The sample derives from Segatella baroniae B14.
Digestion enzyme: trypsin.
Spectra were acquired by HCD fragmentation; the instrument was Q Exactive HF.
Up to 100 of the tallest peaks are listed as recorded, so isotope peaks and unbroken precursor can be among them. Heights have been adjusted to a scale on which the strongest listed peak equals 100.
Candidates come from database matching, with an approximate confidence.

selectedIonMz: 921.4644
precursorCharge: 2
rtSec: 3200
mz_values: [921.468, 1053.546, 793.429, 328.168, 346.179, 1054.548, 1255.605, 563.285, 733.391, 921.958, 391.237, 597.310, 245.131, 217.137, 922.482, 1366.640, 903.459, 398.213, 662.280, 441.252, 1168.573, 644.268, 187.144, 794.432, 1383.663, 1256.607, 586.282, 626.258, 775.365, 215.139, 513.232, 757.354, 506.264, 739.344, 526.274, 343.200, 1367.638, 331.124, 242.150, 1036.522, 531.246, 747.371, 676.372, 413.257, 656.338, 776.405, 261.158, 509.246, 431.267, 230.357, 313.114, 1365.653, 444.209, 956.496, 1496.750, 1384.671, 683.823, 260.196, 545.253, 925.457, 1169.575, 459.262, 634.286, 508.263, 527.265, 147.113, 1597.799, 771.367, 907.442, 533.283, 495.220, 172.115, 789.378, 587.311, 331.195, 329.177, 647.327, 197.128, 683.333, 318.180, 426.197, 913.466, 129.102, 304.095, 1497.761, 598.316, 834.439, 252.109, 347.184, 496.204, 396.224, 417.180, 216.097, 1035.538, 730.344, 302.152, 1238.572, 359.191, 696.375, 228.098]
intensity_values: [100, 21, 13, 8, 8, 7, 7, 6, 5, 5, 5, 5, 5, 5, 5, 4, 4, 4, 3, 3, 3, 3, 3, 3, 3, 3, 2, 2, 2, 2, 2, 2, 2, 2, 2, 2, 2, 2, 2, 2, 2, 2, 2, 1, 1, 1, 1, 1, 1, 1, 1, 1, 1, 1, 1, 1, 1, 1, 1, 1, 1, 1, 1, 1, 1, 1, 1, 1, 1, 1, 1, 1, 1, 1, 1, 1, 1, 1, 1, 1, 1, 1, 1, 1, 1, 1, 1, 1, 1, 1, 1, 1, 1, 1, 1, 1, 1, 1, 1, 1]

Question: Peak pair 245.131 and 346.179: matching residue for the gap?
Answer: Gap: 101.048 | Match: threonine (T) | Residue mass: 101.048

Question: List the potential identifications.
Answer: {"MLTIQSDPYPVAQHNK": 0.99}

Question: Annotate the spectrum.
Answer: [(129.102, "y1-H2O"), (147.113, "y1"), (187.144, "int LT-CO"), (197.128, "int PV"), (215.139, "int LT"), (216.097, "int QS"), (217.137, "a2"), (242.150, "int IQ"), (245.131, "b2"), (252.109, "int HN"), (261.158, "y2"), (313.114, "int QSD-H2O"), (318.180, "a3"), (328.168, "b3-H2O"), (331.124, "int QSD"), (343.200, "int TIQ"), (346.179, "b3"), (347.184, "b3 M+1"), (396.224, "int PVAQ"), (398.213, "y3"), (431.267, "a4"), (441.252, "b4-H2O"), (444.209, "int IQSD"), (459.262, "b4"), (508.263, "y4-H2O"), (509.246, "y4-NH3"), (526.274, "y4"), (533.283, "int PVAQH"), (597.310, "y5"), (598.316, "y5 M+1"), (647.327, "int PVAQHN"), (656.338, "b6-H2O"), (683.333, "y12-H2O++"), (683.823, "y12-NH3++"), (696.375, "y6"), (771.367, "b7-H2O"), (776.405, "y7-NH3"), (789.378, "b7"), (793.429, "y7"), (794.432, "y7 M+1"), (921.468, "prec++"), (956.496, "y8"), (1036.522, "y9-NH3"), (1053.546, "y9"), (1054.548, "y9 M+1"), (1168.573, "y10"), (1169.575, "y10 M+1"), (1238.572, "y11-NH3"), (1255.605, "y11"), (1256.607, "y11 M+1"), (1365.653, "y12-H2O"), (1366.640, "y12-NH3"), (1367.638, "y12-NH3 M+1"), (1383.663, "y12"), (1384.671, "y12 M+1"), (1496.750, "y13"), (1497.761, "y13 M+1"), (1597.799, "y14")]

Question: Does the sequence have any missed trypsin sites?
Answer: There are none.

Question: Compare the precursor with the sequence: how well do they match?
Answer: The error is 0.0 ppm, given a calculated m/z of 921.4644.

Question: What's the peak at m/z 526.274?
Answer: The signal at m/z 526.274 is annotated y4: the last 4 residues (QHNK), charge 1+.